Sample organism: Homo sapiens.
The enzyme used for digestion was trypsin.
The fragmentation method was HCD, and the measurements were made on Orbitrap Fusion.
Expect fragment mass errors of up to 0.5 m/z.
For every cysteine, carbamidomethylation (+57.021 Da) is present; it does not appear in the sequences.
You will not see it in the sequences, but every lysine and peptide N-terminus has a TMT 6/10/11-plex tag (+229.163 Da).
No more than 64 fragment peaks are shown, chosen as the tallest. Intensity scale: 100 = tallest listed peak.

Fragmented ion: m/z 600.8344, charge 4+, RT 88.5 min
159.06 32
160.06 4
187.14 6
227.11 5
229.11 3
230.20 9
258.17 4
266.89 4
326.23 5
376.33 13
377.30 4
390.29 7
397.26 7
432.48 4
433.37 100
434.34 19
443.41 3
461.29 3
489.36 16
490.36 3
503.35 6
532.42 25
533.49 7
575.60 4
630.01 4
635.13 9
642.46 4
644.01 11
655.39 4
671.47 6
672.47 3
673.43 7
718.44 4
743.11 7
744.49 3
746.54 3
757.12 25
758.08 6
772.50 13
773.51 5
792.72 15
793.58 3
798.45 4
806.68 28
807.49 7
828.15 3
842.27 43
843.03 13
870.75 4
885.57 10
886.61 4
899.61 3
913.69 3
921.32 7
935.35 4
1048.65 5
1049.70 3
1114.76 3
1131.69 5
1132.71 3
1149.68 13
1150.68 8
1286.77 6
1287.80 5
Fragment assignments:
mz,ion
376.33,y1 +K
433.37,y2 +G
532.42,y3 +V
266.89,y3++
718.44,y4 +W
1114.76,y8
390.29,b1 +C
489.36,b2 +V
673.43,b4 +PS
772.50,b5 +V
885.57,b6 +I
1048.65,b7 +Y
1149.68,b8 +T
1286.77,b9 +H
644.01,b9++
757.12,b11++ +PE
806.68,b12++ +V
842.27,b13++ +A
655.39,b4-H2O
1131.69,b8-H2O
635.13,b9-H2O++
461.29,a2
744.49,a5
159.06,imm(W)
377.30,y1 iso1
434.34,y2 iso1
490.36,b2 iso1
533.49,y3 iso1
773.51,b5 iso1
886.61,b6 iso1
1049.70,b7 iso1
1132.71,b8-H2O iso1
1150.68,b8 iso1
1287.80,b9 iso1
Hits:
* CVPSVIYTHPEVAWVGK	0.99
Modified residues: only the fixed ones | Elemental formula: C106[13C]8H176N24[15N]2O28S | Precursor error: +0.3 ppm | Backbone bonds with an ion: 14 of 16 | Source protein: Dihydrolipoyl dehydrogenase, mitochondrial (DLD, P09622) | Protein positions: 388-404 | Measured neutral mass: 2399.308 Da | Specificity: one end was not made by the enzyme